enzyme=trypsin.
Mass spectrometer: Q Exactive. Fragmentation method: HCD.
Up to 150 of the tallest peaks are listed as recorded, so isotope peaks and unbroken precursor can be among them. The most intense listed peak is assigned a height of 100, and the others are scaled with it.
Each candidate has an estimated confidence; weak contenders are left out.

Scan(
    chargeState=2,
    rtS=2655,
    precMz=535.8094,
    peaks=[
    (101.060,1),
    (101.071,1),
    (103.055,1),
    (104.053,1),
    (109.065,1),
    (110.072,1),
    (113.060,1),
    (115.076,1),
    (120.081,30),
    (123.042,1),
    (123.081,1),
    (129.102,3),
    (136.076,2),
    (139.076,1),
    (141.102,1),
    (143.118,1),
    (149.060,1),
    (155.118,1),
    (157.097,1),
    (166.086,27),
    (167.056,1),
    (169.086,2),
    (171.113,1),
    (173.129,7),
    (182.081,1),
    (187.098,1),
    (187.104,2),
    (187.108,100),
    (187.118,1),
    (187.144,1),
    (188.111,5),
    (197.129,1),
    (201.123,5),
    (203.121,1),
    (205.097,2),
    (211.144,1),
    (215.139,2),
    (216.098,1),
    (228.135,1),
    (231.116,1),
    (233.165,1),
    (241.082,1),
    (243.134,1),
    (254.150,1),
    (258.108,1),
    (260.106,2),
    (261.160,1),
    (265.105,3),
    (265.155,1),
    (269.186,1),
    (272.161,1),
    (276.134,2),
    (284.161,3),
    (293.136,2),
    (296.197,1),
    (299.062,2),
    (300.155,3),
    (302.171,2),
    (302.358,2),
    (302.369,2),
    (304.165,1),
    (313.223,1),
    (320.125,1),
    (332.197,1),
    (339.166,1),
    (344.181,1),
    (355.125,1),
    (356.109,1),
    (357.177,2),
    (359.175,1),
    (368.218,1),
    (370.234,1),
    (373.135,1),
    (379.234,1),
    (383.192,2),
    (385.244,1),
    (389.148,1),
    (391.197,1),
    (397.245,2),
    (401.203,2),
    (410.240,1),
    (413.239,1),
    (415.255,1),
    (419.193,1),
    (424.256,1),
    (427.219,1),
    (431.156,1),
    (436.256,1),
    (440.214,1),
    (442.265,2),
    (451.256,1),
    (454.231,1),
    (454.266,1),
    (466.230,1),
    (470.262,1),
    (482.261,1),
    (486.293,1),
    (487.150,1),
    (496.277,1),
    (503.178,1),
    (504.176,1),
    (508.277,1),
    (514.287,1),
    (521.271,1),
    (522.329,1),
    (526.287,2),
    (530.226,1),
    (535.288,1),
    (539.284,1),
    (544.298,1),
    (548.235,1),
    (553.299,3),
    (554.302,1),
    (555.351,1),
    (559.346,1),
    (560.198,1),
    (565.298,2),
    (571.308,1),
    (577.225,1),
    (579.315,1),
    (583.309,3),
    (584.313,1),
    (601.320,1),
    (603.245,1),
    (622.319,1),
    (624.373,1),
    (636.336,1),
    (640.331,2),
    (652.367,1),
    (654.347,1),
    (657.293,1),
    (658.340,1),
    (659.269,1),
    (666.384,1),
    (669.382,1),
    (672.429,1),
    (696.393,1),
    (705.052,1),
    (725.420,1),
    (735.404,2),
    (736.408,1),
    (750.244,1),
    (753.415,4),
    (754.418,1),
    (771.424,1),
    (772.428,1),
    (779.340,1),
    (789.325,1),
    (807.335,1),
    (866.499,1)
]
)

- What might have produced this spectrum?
  TVTLEGIGIPA (almost certain, 99%)

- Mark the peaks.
  187.108 -> y2; 201.123 -> b2; 302.171 -> b3; 415.255 -> b4; 544.298 -> b5; 601.320 -> b6; 771.424 -> b8; 284.161 -> b3-H2O; 397.245 -> b4-H2O; 526.287 -> b5-H2O; 583.309 -> b6-H2O; 696.393 -> b7-H2O; 753.415 -> b8-H2O; 866.499 -> b9-H2O; 173.129 -> a2; 143.118 -> int. GI-CO; 171.113 -> int. GI; 187.144 -> int. TL-CO; 197.129 -> int. TL-H2O; 211.144 -> int. IP; 215.139 -> int. TL; 228.135 -> int. GIG; 243.134 -> int. LE; 300.155 -> int. LEG; 344.181 -> int. TLE; 357.177 -> int. EGIG; 401.203 -> int. TLEG; 413.239 -> int. LEGI; 188.111 -> y2 isotope; 584.313 -> b6-H2O isotope; 754.418 -> b8-H2O isotope; 772.428 -> b8 isotope

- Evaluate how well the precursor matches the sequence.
  m/z (calc) = 535.8082; error = +2.2 ppm.

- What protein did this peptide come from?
  Protein BatD (JBK99_14040, A0AAN5Q5C9), residues 286 to 296; number of other genes with the same peptide: 2.

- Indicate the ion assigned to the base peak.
  Identity of m/z 187.108: y2 - the last 2 residues (PA), charge 1+.

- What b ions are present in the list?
  b2, b3, b4, b5, b6 and b8.